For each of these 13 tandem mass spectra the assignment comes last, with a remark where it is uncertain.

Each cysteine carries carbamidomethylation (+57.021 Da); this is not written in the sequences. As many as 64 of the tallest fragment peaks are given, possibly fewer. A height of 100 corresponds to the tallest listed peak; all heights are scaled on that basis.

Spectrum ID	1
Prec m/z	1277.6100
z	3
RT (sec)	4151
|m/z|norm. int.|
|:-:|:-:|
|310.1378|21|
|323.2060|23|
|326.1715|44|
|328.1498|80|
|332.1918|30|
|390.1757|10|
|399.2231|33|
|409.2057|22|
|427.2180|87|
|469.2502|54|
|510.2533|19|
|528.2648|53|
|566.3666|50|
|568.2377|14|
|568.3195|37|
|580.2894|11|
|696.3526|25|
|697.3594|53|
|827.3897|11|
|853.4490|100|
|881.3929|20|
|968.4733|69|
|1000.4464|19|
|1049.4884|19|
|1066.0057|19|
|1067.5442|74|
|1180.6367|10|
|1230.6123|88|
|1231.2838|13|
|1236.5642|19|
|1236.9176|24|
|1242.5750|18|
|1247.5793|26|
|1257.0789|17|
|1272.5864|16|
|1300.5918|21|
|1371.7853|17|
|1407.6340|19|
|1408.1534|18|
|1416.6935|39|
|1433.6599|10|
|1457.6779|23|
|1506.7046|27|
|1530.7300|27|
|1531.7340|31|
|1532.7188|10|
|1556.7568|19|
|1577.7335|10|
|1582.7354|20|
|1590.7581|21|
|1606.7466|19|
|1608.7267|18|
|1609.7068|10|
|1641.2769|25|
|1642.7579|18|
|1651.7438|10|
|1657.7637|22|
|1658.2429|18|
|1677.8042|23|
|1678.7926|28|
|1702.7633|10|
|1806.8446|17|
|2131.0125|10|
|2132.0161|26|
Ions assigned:
853.4490  y8
1230.6123  y11
427.2180  PEVT internal
1067.5442  y10
968.4733  y9
469.2502  y4
697.3594  y6
326.1715  PEV internal
1416.6935  y12
568.3195  y5
1531.7340  y13 13C
332.1918  y3
1530.7300  y13
2132.0161  y18 13C
1677.8042  y14
1066.0057  y18^2
2131.0125  y18
390.1757  QFN internal
Matches:
- (ac)-TPEVTCVVVDVSQEDPEVQFNWYVDGVEVHNAK [fairly confident]
Explained intensity: 46%
Source protein: Immunoglobulin heavy constant gamma 4 (IGHG4, P01861)
Stretches of unproven order: T1-D15, P16-Q19, G26-V27, N31-K33

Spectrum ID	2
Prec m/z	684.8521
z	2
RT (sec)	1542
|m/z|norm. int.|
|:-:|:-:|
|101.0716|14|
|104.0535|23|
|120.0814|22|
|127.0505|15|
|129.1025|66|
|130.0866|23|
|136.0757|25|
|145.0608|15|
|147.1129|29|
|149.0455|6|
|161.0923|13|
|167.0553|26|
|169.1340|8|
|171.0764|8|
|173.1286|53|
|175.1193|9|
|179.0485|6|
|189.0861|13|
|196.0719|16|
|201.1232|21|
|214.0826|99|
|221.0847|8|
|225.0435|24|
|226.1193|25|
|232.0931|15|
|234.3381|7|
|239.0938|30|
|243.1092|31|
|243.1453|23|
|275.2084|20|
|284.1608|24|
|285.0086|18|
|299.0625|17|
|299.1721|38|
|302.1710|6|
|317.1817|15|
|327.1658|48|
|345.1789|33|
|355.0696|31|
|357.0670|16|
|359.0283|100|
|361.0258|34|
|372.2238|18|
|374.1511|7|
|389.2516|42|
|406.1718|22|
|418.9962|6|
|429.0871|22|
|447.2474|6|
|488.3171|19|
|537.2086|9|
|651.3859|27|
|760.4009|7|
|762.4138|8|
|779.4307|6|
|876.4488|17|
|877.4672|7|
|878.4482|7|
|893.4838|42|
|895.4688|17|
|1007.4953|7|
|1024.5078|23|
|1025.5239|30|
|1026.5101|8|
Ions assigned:
214.0826  b2-H2O
129.1025  y1-H2O
327.1658  b3-H2O
389.2516  y3
893.4838  y7
345.1789  b3
147.1129  y1
651.3859  y5
136.0757  imm(Y)
104.0535  imm(M)
130.0866  y1-NH3
406.1718  NQY internal
275.2084  y2
488.3171  y4
372.2238  y3-NH3
876.4488  y7-NH3
145.0608  b1
232.0931  b2
317.1817  a3
101.0716  imm(Q)
762.4138  y6-NH3
1007.4953  y8-NH3
374.1511  MNQ internal
447.2474  y7^2
779.4307  y6
Matches:
- (carb)-TSLMNQYVNKK [confident]
Explained intensity: 45%
Source protein: Ras-related protein Rab-7a (RAB7A, P51149)
Stretches of unproven order: none

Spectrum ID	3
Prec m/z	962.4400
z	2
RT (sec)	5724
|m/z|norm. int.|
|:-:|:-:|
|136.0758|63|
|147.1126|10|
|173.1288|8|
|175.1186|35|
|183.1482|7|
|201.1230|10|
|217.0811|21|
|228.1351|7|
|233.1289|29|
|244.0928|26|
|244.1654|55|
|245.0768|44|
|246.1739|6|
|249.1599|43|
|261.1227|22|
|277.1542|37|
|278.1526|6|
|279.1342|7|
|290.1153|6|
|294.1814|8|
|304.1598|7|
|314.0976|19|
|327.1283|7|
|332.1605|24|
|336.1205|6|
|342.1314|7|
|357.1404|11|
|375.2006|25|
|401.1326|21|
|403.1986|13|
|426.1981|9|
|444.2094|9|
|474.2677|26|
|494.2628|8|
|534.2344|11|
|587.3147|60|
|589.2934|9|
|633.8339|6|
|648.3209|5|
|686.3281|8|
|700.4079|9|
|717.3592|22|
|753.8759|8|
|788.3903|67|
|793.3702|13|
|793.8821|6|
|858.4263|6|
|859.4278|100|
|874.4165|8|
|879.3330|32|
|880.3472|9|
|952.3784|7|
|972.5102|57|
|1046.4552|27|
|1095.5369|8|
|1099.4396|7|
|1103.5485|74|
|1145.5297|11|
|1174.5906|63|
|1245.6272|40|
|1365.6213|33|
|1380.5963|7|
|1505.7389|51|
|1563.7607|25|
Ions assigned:
859.4278  y8
1103.5485  y10
788.3903  y7
136.0758  imm(Y)
1174.5906  y11
972.5102  y9
1505.7389  y14
245.0768  b2
1245.6272  y12
175.1186  y1
233.1289  PY-CO internal
474.2677  y4
244.0928  QD internal
375.2006  y3
332.1605  PYA internal
717.3592  y6
261.1227  PY internal
401.1326  b4-H2O
217.0811  a2
314.0976  b3-H2O
403.1986  PYAA internal
534.2344  PYAAM internal
589.2934  y5
952.3784  b9
304.1598  y2
Matches:
- DESSPYAAMLAAQDVAQ(deam)R [confident]
Explained intensity: 61%
Source protein: Small ribosomal subunit protein uS11 (RPS14, P62263)
Stretches of unproven order: D1-E2, P5-Y6

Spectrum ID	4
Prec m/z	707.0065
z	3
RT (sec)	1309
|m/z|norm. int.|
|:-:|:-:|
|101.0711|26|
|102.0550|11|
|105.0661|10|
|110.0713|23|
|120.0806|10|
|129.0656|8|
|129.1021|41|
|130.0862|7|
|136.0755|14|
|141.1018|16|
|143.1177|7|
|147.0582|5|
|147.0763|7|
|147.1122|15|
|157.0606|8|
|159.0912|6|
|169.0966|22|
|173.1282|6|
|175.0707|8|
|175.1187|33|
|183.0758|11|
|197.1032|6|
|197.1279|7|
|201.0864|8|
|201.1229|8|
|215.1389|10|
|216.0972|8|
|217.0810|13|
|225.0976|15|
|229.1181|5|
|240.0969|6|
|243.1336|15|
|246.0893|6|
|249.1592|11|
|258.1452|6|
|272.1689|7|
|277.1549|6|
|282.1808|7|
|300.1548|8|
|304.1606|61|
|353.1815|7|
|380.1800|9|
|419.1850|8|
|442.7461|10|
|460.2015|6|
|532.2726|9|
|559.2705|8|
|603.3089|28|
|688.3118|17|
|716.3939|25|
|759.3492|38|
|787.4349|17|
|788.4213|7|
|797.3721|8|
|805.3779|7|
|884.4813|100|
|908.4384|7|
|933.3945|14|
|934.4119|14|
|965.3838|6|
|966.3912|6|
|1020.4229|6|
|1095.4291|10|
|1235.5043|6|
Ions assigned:
884.4813  y8
304.1606  y2
175.1187  y1
603.3089  y5
101.0711  imm(Q)
716.3939  y6
787.4349  y7
933.3945  b8
102.0550  imm(E)
442.7461  y8^2
532.2726  y4
300.1548  VEA internal
419.1850  y3
282.1808  PAL internal
1020.4229  b9
1235.5043  b11
Matches:
- (carb)-KTDDVEAMSSQPALALDER [confident]
Explained intensity: 42%
Source protein: Microtubule-associated protein 1B (MAP1B, P46821)
Stretches of unproven order: K1-M8, S10-Q11

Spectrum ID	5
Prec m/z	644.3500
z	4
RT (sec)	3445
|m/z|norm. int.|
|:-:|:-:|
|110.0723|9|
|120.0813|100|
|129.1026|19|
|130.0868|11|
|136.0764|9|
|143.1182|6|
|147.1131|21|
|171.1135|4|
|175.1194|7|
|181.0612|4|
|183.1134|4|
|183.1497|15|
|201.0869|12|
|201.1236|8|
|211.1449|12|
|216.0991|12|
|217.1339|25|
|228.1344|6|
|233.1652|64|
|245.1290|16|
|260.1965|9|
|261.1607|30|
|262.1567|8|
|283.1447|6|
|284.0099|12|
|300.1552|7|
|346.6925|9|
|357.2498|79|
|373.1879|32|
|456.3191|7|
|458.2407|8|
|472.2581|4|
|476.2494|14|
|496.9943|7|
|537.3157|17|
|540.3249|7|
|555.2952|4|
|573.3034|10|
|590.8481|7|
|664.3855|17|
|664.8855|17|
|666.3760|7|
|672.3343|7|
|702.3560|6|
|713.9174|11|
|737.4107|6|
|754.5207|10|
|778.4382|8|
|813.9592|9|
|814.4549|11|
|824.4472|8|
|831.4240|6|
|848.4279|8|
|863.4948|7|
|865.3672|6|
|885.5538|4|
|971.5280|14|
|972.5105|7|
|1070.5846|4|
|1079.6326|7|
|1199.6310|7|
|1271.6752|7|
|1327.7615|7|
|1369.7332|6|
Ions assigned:
120.0813  imm(F)
357.2498  y3
233.1652  a2
373.1879  QPF internal
261.1607  b2
217.1339  PF-CO internal
147.1131  y1
129.1026  y1-H2O
664.8855  y12^2 13C
664.3855  y12^2
245.1290  PF internal
183.1497  PL-CO internal
476.2494  b4
201.0869  AE internal
211.1449  PL internal
216.0991  SQ internal
814.4549  y15^2 13C
130.0868  y1-NH3
713.9174  y13^2
754.5207  y7
573.3034  b5
110.0723  imm(H)
813.9592  y15^2
260.1965  y2
778.4382  y14^2
458.2407  b4-H2O
201.1236  LS internal
863.4948  y16^2
590.8481  y11^2
1079.6326  y10
300.1552  Q(deam)VA internal
1327.7615  y12
540.3249  y10^2
456.3191  y4
143.1182  VA-CO internal
702.3560  b6-H2O
555.2952  b5-H2O
171.1135  VA internal
885.5538  y8
183.1134  LS-H2O internal
Matches:
- FLSQPFQ(deam)VAEVFTGHMGKLVPLK [tentative]
- FLSQPFQVAEVFTGHMGKLVPLK picked at isotope +1 [doubtful]
A deamidated peptide is hard to tell from a heavier isotope of the unmodified one.
Source protein: ATP synthase F(1) complex subunit beta, mitochondrial (ATP5F1B, P06576)

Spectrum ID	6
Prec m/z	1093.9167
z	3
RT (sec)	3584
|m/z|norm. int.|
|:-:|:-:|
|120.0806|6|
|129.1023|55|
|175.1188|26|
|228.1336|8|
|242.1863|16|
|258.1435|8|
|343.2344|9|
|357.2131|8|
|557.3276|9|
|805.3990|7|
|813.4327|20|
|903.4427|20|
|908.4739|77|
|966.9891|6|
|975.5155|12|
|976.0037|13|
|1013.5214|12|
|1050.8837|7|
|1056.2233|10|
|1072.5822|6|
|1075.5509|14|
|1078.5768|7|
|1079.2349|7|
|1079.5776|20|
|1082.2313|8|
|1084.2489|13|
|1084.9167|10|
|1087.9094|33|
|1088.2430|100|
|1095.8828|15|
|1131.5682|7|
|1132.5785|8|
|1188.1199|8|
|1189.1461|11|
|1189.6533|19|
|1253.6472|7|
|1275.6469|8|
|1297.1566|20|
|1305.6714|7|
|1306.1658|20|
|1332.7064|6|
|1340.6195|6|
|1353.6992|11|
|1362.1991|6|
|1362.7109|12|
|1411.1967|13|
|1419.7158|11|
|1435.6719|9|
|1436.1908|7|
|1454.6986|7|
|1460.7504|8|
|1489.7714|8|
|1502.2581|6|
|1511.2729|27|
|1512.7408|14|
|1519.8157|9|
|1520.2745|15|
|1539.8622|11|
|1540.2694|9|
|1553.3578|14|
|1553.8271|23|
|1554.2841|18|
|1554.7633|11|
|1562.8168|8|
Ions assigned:
1088.2430  prec-NH3^3
1087.9094  prec-H2O^3
1511.2729  y26-NH3^2
175.1188  y1
903.4427  y7
1297.1566  y22-NH3^2
1306.1658  y22^2 13C
1189.6533  b21^2 13C
242.1863  b2
1411.1967  y24-NH3^2
975.5155  y16^2
1013.5214  y26^3
1362.7109  y23^2 13C
1353.6992  y23-NH3^2
1189.1461  b21^2
1419.7158  y24^2
1056.2233  y27^3
557.3276  b5
343.2344  b3
1435.6719  y12-H2O
1188.1199  y20-NH3^2
1460.7504  y25-NH3^2
805.3990  y13^2
1305.6714  y22^2
1131.5682  y19-NH3^2
1253.6472  y21-NH3^2
1332.7064  b24-H2O^2
120.0806  imm(F)
1340.6195  y11
1362.1991  y23^2
966.9891  y16-NH3^2
Matches:
- IKTVDISMILSEAIRRIHNGESMSYLFR [fairly confident]
Explained intensity: 50%
Source protein: Phosphoribosyl pyrophosphate synthase-associated protein 2 (PRPSAP2, O60256)
Stretches of unproven order: S7-E12, A13-R15, R16-I17, H18-E21, S22-F27

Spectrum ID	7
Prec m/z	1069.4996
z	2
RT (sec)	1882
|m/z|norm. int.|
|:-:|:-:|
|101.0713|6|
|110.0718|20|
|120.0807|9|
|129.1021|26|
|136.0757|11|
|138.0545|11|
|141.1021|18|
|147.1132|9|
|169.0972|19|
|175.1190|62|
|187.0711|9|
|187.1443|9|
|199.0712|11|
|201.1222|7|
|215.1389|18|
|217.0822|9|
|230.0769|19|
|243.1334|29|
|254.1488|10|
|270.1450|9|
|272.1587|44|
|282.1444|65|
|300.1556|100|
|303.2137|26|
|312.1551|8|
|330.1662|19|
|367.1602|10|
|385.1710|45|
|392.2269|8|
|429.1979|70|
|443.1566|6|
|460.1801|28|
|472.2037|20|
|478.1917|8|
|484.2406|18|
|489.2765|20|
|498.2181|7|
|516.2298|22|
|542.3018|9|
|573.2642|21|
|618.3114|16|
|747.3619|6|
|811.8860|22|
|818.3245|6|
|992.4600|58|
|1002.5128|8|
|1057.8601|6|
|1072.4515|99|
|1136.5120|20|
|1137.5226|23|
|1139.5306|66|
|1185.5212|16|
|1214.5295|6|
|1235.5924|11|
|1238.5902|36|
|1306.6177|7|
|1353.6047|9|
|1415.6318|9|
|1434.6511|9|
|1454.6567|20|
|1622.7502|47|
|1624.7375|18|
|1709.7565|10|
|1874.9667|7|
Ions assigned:
300.1556  b3
429.1979  b4
1139.5306  y10
282.1444  b3-H2O
175.1190  y1
992.4600  y9
1622.7502  y15
385.1710  ESPA internal
272.1587  a3
1238.5902  y11
243.1334  LE internal
303.2137  y2
516.2298  b5
811.8860  y15^2
489.2765  y4
1454.6567  y13
169.0972  PA internal
330.1662  SLE internal
141.1021  PA-CO internal
484.2406  PATDV internal
215.1389  LE-CO internal
618.3114  y5
199.0712  ES-H2O internal
270.1450  PAT internal
187.0711  b2
120.0807  imm(F)
217.0822  ES internal
312.1551  SLE-H2O internal
498.2181  b5-H2O
201.1222  SL internal
747.3619  y6
Matches:
- (ac)-GSLESPATDVFGSTEEGEKR [confident]
Explained intensity: 65%
Source protein: 26S proteasome non-ATPase regulatory subunit 12 (PSMD12, O00232)
Stretches of unproven order: G1-S2, P6-A7, T8-D9, G12-T14, G17-E18

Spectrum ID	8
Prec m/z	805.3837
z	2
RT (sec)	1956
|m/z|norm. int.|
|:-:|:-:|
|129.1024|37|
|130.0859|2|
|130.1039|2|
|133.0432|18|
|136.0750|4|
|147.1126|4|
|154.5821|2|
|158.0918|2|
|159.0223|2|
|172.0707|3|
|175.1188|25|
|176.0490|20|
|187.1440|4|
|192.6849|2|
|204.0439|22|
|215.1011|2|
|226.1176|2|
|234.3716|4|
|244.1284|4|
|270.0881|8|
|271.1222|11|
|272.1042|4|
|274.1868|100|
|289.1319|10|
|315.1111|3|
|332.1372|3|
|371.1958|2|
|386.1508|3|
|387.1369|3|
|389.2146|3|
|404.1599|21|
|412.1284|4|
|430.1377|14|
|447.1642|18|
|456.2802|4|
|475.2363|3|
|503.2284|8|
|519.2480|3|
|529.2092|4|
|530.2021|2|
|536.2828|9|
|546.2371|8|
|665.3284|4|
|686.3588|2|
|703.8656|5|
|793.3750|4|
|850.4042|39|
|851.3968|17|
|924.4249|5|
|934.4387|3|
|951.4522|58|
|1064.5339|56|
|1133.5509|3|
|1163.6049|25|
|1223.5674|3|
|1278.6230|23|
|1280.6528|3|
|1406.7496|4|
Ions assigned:
274.1868  y2
951.4522  y8
1064.5339  y9
850.4042  y7
1163.6049  y10
175.1188  y1
1278.6230  y11
204.0439  b1
176.0490  a1
447.1642  b3
133.0432  imm(C(cam))
430.1377  b3-NH3
536.2828  y4
546.2371  b4
703.8656  y12^2
665.3284  y5
456.2802  KDVL internal
793.3750  y6
529.2092  b4-NH3
244.1284  KD internal
389.2146  y3
315.1111  b2-NH3
332.1372  b2
215.1011  DV internal
158.0918  y1-NH3
Matches:
- (carb)-CKDVLTGQEFDVR [confident]
Explained intensity: 71%
Source protein: Glycerol-3-phosphate dehydrogenase, mitochondrial (GPD2, P43304)
Stretches of unproven order: none

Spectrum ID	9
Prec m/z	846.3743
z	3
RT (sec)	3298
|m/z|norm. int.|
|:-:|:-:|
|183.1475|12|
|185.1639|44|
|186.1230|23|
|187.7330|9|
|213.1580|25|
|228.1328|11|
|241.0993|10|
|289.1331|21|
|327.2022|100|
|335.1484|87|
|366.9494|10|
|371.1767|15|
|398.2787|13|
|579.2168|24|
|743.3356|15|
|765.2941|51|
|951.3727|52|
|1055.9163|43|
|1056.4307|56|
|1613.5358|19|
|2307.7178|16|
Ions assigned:
327.2022  b3
335.1484  y2
951.3727  y6
765.2941  y5
185.1639  a2
1055.9163  y15^2
213.1580  b2
579.2168  y4
289.1331  CK internal
743.3356  PLCKED internal
228.1328  LN internal
Matches:
- VLNVPLCKEDCEQWWEDCR picked at isotope +1 [fairly confident]
Explained intensity: 72%
Source protein: Folate receptor alpha (FOLR1, P15328)
Stretches of unproven order: V1-L2, P5-Q13, E16-D17, C18-R19

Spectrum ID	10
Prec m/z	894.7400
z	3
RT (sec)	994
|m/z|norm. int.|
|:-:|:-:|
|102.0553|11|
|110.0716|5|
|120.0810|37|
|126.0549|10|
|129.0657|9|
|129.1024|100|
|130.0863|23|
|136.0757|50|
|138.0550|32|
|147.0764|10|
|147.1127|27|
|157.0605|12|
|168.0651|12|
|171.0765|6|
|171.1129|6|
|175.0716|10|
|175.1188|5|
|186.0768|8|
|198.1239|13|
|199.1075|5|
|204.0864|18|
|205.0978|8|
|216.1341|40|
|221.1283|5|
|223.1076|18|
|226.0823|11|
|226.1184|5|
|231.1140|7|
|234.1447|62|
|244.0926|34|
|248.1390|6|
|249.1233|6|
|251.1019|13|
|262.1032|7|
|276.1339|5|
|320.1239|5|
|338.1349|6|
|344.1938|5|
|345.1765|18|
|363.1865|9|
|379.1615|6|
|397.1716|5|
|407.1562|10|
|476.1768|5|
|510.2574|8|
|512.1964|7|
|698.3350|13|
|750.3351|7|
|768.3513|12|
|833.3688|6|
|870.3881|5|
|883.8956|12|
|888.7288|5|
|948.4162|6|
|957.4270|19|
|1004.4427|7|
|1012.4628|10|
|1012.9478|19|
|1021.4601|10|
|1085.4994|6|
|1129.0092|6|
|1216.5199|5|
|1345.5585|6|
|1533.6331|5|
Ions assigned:
129.1024  y1-H2O
234.1447  y2
136.0757  imm(Y)
216.1341  y2-H2O
120.0810  imm(F)
244.0926  b3-H2O
147.1127  y1
130.0863  y1-NH3
957.4270  y17^2
1012.9478  y18-NH3^2
345.1765  y3-H2O
223.1076  SY-CO internal
698.3350  y6
251.1019  SY internal
883.8956  y16^2
157.0605  b2-H2O
768.3513  b7
102.0553  imm(E)
175.0716  b2
1012.4628  y18-H2O^2
1021.4601  y18^2
407.1562  b4-H2O
147.0764  a2
363.1865  y3
510.2574  y4
750.3351  b7-H2O
262.1032  b3
512.1964  b5
231.1140  FT-H2O internal
833.3688  y15^2
338.1349  SSY internal
948.4162  y17-H2O^2
248.1390  QF-CO internal
1129.0092  y20^2
249.1233  FT internal
1085.4994  y19^2
870.3881  y8
276.1339  QF internal
344.1938  SKQ internal
320.1239  SSY-H2O internal
888.7288  prec-NH3^3
221.1283  FT-CO internal
Matches:
- SSSYSKQFTSSTSYNRGDSTFESK picked at isotope +1 [fairly confident]
Explained intensity: 78%
Source protein: Fibrinogen alpha chain (FGA, P02671)
Stretches of unproven order: S10-R16, G17-D18, S19-T20

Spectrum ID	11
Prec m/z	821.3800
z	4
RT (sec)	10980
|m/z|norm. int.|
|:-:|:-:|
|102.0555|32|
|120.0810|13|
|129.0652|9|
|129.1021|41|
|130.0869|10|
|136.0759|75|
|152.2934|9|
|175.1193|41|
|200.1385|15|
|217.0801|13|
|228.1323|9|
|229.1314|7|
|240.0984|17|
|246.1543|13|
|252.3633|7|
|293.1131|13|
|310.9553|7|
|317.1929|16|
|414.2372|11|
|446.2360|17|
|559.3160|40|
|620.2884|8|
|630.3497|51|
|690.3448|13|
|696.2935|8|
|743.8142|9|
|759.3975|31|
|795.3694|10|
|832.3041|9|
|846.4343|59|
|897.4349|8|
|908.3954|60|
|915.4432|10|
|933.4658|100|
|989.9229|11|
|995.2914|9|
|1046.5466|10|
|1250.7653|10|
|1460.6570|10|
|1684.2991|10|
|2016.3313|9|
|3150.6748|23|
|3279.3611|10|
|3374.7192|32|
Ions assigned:
933.4658  y9
136.0759  imm(Y)
908.3954  b16^2
846.4343  y8
630.3497  y6
175.1193  y1
559.3160  y5
102.0555  imm(E)
759.3975  y7
446.2360  y4
317.1929  y3
200.1385  b2
120.0810  imm(F)
217.0801  SE internal
690.3448  b6
246.1543  y2
293.1131  EY internal
989.9229  b17^2
414.2372  b4
915.4432  y9-H2O
1046.5466  y10
696.2935  PLCGHM internal
229.1314  y2-NH3
Matches:
- AKVDEFPLCGHMVSDEYEQ(deam)LSSEALEAAR [tentative]
- AKVDEFPLCGHMVSDEYEQLSSEALEAAR picked at isotope +1 [doubtful]
A deamidated peptide is hard to tell from a heavier isotope of the unmodified one.
Source protein: Large ribosomal subunit protein uL16 (RPL10, P27635)

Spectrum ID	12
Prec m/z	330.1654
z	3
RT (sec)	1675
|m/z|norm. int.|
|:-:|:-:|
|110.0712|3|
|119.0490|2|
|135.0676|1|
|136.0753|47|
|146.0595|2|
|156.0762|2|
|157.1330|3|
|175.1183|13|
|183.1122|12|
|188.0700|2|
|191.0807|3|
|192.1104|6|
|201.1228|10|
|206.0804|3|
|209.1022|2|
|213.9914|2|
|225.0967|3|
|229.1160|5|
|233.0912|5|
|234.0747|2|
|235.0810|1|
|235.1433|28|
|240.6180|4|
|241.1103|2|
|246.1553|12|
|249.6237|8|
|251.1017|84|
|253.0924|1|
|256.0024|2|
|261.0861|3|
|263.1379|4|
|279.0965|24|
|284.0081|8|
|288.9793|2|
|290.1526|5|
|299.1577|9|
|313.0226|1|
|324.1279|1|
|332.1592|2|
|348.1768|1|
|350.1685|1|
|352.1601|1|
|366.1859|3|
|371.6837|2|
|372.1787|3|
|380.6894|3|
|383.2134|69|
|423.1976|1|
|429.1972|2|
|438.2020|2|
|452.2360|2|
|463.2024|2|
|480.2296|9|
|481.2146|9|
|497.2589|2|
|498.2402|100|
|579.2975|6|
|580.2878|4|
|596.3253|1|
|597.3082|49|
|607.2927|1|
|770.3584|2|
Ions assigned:
498.2402  y4
251.1017  DY-CO internal
383.2134  y3
597.3082  y5
136.0753  imm(Y)
235.1433  YV-CO internal
279.0965  DY internal
175.1183  y1
246.1553  y2
201.1228  a2
299.1577  y5^2
481.2146  y4-NH3
480.2296  y4-H2O
249.6237  y4^2
192.1104  y3^2
229.1160  b2
263.1379  YV internal
225.0967  N(deam)H-CO internal
380.6894  y6^2
110.0712  imm(H)
366.1859  y3-NH3
438.2020  y7^2
241.1103  y4-NH3^2
209.1022  HA internal
429.1972  y7-H2O^2
253.0924  N(deam)H internal
352.1601  VN(deam)H internal
324.1279  N(deam)HA internal
423.1976  VN(deam)HA internal
Matches:
- LDYVN(deam)HAR [confident]
Explained intensity: 85%
Source protein: Snurportin-1 (SNUPN, O95149)
Stretches of unproven order: none

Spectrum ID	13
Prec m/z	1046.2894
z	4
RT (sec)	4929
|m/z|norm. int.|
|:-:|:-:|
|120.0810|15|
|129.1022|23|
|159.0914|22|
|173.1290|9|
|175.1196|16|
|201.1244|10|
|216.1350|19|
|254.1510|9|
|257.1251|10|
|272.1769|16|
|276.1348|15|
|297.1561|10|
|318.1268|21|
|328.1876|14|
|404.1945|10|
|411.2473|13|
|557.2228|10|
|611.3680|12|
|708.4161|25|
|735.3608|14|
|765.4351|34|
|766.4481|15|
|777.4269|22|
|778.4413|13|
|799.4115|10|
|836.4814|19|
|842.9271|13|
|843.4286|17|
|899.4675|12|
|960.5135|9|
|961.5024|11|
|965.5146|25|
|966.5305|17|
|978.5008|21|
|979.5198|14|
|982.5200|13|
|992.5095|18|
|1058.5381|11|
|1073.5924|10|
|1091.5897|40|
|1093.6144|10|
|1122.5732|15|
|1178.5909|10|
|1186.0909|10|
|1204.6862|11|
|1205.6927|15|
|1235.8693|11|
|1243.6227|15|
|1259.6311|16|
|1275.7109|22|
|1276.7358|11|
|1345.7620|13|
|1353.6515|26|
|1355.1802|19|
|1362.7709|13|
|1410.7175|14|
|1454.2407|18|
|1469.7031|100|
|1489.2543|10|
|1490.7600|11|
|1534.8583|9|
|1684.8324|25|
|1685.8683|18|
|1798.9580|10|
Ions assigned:
1469.7031  y13
1091.5897  b10
765.4351  y7
1353.6515  y23^2
1684.8324  y15
965.5146  y9
708.4161  y6
1275.7109  b12
159.0914  imm(W)
777.4269  b6
978.5008  b9
318.1268  MW internal
836.4814  y8
216.1350  SK internal
992.5095  y17^2
843.4286  y15^2 13C
175.1196  y1
1259.6311  y21^2
120.0810  imm(F)
276.1348  FQ internal
1243.6227  y11
1205.6927  b11 13C
735.3608  y13^2
411.2473  y3
1362.7709  b13
842.9271  y15^2
611.3680  y5
899.4675  y16^2
961.5024  b18-NH3^2
1204.6862  b11
799.4115  y14^2
404.1945  FQQ internal
1489.2543  y26^2
257.1251  QQ internal
1186.0909  y20^2
201.1244  SI internal
1073.5924  b10-H2O
173.1290  SI-CO internal
960.5135  b9-H2O
254.1510  y4-NH3^2
Matches:
- KYSVWIGGSILASLSTFQQMWISKPEYDEAGPSIVHR picked at isotope +1 [fairly confident]
Explained intensity: 70%
Source protein: Actin, gamma-enteric smooth muscle (ACTG2, P63267)
Stretches of unproven order: K1-I6, G7-S9, S15-T16, Q18-M20, P25-E26, Y27-D28, S33-I34, V35-H36

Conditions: Biological source: Homo sapiens. The proteins had been digested by trypsin. Ions fragmented via HCD.